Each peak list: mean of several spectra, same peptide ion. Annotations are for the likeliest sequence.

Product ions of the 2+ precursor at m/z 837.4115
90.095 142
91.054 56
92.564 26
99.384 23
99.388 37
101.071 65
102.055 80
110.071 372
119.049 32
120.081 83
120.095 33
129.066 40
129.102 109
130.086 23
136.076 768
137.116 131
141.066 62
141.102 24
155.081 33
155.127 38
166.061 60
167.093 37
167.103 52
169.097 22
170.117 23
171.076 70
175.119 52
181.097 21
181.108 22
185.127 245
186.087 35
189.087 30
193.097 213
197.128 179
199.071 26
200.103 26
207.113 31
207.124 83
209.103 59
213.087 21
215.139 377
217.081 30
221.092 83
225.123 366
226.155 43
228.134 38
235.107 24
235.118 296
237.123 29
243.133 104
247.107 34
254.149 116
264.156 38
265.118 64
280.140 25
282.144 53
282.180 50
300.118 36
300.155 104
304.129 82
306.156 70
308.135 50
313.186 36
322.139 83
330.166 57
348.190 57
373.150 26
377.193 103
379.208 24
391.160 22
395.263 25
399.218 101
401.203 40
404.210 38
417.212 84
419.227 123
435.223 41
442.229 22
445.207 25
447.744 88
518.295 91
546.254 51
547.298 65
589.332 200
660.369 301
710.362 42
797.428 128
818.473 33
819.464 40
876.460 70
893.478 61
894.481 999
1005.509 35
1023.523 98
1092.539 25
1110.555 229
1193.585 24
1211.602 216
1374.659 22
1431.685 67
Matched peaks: 185.127 y1 +R(+10), 348.190 y2 +Y, 419.227 y3 +A, 518.295 y4 +V, 589.332 y5 +A, 660.369 y6 +A, 797.428 y7 +H, 399.218 y7(2+), 894.481 y8 +P, 447.744 y8(2+), 1023.523 y9 +E, 1110.555 y10 +S, 1211.602 y11 +T, 1374.659 y12 +Y, 1431.685 y13 +G, 243.133 b2 +EL, 300.155 b3 +G, 1005.509 y9-H2O, 1092.539 y10-H2O, 1193.585 y11-H2O, 225.123 b2-H2O, 282.144 b3-H2O, 445.207 b4-H2O, 546.254 b5-H2O, 102.055 a1, 215.139 a2, 171.076 internal TS-H2O, 181.108 internal HA-CO, 189.087 internal TS, 193.097 internal GY-CO, 199.071 internal SE-H2O, 207.113 internal AY-CO, 207.124 internal PH-CO, 209.103 internal HA, 217.081 internal SE, 221.092 internal GY, 235.107 internal AY, 235.118 internal PH, 237.123 internal YT-CO, 247.107 internal YT-H2O, 265.118 internal YT, 280.140 internal HAA, 304.129 internal GYT-H2O, 306.156 internal PHA, 313.186 internal AAVA, 322.139 internal GYT, 377.193 internal PHAA, 379.208 internal HAAV, 435.223 internal LGYT, 547.298 internal PHAAVA, 110.071 imm(H), 136.076 imm(Y)
Peptide: ELGYTSEPHAAVAYR(+10) 0.99
Modified residues: a heavy SILAC label on R15
Formula: C68[13C]6H110N16[15N]4O24
Monoisotopic mass: 1672.8085 Da
Explained intensity: 74%
Bonds covered: 13 of 14

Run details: The sample material stems from Escherichia coli. Fragmentation type: HCD.